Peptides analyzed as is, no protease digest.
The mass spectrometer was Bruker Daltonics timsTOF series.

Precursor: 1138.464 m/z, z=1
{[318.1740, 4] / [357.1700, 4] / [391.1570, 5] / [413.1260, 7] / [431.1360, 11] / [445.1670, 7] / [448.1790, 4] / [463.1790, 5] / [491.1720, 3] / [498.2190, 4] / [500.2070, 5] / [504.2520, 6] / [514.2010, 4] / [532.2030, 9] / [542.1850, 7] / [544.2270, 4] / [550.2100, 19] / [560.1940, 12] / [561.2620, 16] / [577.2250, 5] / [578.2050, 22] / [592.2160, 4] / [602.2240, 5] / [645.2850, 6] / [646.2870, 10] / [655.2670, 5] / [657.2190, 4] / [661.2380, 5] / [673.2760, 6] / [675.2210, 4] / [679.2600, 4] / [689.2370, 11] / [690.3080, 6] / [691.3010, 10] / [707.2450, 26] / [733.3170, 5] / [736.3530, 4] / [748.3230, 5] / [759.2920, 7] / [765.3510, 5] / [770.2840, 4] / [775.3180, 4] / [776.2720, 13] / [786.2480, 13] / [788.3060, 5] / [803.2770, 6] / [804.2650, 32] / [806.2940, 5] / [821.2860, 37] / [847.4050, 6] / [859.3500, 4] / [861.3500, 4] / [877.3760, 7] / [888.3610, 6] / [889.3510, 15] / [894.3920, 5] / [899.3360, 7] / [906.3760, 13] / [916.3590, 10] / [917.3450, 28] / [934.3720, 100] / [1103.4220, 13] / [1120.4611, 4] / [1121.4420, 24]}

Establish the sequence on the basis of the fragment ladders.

For the precursor at m/z 1138.464 in charge state 1+, the neutral mass is 1137.457 Da.

y ladder, starting at 19.018 for water plus a proton, read from the C-terminus:
y(n) 561.2620: +542.2442 = a stretch that the mass alone does not identify
y(n) 765.3510: +204.0890 = possibly F + G
y(n) 894.3920: +129.0410 = E
From the last y ion to the intact peptide (MH+): 244.07 = possibly D + E, or M(+15.99) + P

b ladder, starting at 1.007 for a proton, read from the N-terminus:
b(n) 431.1360: +430.1287 = a stretch that the mass alone does not identify
b(n) 578.2050: +147.0690 = F
b(n) 707.2450: +129.0400 = E
b(n) 821.2860: +114.0410 = N
b(n) 934.3720: +113.0860 = L/I
Between the last b ion and the whole peptide (MH+ - H2O): 186.08 = W

Given the precursor mass, the b ion at 431.1360 and the y ion at 765.3510 break bonds that are 57.02 apart: G

Partial sequence: [244.07 Da]EGFENLW. Leu and Ile weigh the same, so both are written L.

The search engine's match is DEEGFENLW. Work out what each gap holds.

244.07 = DE (calculated 244.070)
The whole peptide comes to 1137.461 Da, against 1137.457 measured.

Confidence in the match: 99%
Fragment assignments:
934.3720 → b_8
821.2860 → b_7
804.2650 → b_7-NH3
917.3450 → b_8-NH3
707.2450 → b_6
1121.4420 → parent-NH3
578.2050 → b_5
550.2100 → a_5
561.2620 → y_4
906.3760 → a_8
560.1940 → b_5-H2O
689.2370 → b_6-H2O
431.1360 → b_4
691.3010 → y_5-NH3
916.3590 → b_8-H2O
413.1260 → b_4-H2O
803.2770 → b_7-H2O
748.3230 → y_6-NH3
463.1790 → internal-EEGF
391.1570 → internal-FEN
765.3510 → y_6
894.3920 → y_7
679.2600 → a_6
448.1790 → internal-GFEN
357.1700 → internal-ENL